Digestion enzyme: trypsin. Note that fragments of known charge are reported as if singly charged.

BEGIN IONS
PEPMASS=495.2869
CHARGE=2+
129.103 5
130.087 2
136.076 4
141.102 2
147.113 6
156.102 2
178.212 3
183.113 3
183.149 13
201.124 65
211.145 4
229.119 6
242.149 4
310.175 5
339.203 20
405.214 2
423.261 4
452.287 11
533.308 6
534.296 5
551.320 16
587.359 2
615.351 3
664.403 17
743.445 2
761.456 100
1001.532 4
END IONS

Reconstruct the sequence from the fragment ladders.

For the precursor at m/z 495.2869 in charge state 2+, the neutral mass is 988.559 Da.

Here is the y series, read from the C-terminus and starting from water plus a proton (19.018):
y1 147.113: +128.095 = K
y2 310.175: +163.062 = Y
y3 423.261: +113.086 = L/I
y4 551.320: +128.059 = Q
y5 664.403: +113.083 = L/I
y6 761.456: +97.053 = P
The whole peptide (MH+) lies 228.11 above the last y ion, matching a gap consistent with D + L/I, or E + V, or M + P

These singly charged ions give only part of the sequence: [228.11 Da]PLQLYK. L is written for L/I.

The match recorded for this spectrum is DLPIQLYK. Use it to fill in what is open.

DL weighs 228.111, for the gap of 228.11.
Whole peptide: calculated 988.559 Da, measured 988.559.

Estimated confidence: confident
Fragment assignments: y1-H2O = 129.103 | y1-NH3 = 130.087 | imm. Y = 136.076 | y1 = 147.113 | LP-CO internal = 183.149 | a2 = 201.124 | LP internal = 211.145 | b2 = 229.119 | IQ internal = 242.149 | y2 = 310.175 | PIQ internal = 339.203 | QLY internal = 405.214 | y3 = 423.261 | LPIQ internal = 452.287 | y4-H2O = 533.308 | y4-NH3 = 534.296 | y4 = 551.320 | PIQLY internal = 615.351 | y5 = 664.403 | y6 = 761.456